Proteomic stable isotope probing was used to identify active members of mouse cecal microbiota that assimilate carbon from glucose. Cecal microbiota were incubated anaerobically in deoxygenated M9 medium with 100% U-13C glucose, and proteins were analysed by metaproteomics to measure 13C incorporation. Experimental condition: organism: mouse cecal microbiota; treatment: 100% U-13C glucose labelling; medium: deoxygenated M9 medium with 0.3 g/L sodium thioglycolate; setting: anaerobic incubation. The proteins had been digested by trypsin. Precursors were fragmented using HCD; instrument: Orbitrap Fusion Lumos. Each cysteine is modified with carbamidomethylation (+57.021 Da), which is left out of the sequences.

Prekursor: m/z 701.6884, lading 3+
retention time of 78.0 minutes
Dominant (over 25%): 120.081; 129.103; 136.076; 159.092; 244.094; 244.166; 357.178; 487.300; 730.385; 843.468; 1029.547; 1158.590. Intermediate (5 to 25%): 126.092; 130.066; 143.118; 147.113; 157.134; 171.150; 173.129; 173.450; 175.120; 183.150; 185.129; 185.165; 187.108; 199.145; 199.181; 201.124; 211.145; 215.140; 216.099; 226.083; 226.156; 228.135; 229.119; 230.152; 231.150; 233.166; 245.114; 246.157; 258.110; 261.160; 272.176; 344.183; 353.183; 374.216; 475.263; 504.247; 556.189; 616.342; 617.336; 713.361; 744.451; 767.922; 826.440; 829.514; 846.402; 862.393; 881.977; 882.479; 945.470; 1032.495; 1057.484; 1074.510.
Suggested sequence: NELFLNDVEWLNELQAR [0.99]
Explained intensity: 58%
Observed mass: 2102.043 Da
Residues the ladder does not order: N1-E2, N6-D7
Peak identities:
immonium F	120.08
immonium W	159.09
y1	175.12
int(VE-28)	201.12
a2	216.10
b2-18	226.08
int(LN)	228.14
int(VE)	229.12
int(LF-28)	233.17
b2	244.09
y2	246.16
int(LF)	261.16
b3	357.18
y3	374.22
y4	487.30
b4	504.25
y5	616.34
b5	617.34
b6-18	713.36
y6	730.39
y7-17	826.44
y7	843.47
b7	846.40
b8	945.47
y8	1029.55
b9-17	1057.48
b9	1074.51
y9	1158.59